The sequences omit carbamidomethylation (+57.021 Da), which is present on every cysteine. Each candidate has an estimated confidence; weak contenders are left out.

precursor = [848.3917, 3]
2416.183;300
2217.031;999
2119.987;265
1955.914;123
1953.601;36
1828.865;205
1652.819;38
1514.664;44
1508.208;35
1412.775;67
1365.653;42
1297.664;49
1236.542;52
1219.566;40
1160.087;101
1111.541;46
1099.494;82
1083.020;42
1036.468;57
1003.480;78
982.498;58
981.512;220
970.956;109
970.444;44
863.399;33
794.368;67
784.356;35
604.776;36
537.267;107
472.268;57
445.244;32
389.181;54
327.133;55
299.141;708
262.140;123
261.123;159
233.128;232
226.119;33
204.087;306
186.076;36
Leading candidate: unidentified
Observed mass: 2542.153 Da

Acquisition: The sample is from Homo sapiens. CSF 50 ul, RapigestSF denaturation, DTT reduction, IAM alkylation, overnight trypsin digestion, desalting; nanoLC (EASY-nLC 1000) Q Exactive Plus, 120 min gradient, DDA HCD. Proteolysis: trypsin. Fragment m/z values are singly charged equivalents where a charge could be assigned, and as recorded otherwise.